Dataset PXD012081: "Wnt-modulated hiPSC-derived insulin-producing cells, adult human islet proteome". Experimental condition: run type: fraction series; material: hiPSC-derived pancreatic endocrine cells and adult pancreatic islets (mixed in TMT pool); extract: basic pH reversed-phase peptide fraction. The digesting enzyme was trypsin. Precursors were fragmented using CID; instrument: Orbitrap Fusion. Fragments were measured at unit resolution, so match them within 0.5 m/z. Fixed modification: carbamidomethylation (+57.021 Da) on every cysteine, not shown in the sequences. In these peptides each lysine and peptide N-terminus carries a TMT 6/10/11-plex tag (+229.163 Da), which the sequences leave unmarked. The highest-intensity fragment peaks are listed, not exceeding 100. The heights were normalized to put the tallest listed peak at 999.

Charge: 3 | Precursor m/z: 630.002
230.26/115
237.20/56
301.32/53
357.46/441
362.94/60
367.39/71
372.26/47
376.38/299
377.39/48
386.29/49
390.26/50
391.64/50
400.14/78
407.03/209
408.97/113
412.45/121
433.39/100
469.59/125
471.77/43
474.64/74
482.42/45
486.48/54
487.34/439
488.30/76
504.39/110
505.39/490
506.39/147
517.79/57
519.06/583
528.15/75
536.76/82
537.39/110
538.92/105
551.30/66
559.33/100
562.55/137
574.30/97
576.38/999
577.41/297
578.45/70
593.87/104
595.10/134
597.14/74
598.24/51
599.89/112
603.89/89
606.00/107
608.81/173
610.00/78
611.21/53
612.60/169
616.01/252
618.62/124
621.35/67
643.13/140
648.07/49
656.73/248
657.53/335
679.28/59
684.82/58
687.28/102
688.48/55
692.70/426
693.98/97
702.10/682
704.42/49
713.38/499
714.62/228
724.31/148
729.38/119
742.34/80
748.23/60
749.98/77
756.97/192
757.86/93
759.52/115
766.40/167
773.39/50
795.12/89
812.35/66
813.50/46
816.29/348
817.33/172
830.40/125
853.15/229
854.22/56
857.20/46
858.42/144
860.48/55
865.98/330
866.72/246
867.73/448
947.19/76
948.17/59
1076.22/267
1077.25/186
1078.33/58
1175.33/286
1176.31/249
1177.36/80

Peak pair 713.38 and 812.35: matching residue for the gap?
A residue mass of 99.07, that of valine (V), matches the observed gap of 98.97.

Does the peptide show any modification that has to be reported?
No, none to report.

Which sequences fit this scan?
{"DLTQEMEVHAEK": "99%"}

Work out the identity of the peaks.
  376.38 y1
  505.39 y2
  576.38 y3
  713.38 y4
  357.46 y4^2+
  812.35 y5
  536.76 y7^2+
  559.33 b3
  687.28 b4
  816.29 b5
  538.92 b7^2+
  692.70 b10^2+
  756.97 b11^2+
  377.39 y1 13C
  506.39 y2 13C
  577.41 y3 13C
  688.48 b4 13C
  817.33 b5 13C

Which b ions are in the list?
b3, b4, b5, b7, b10 and b11.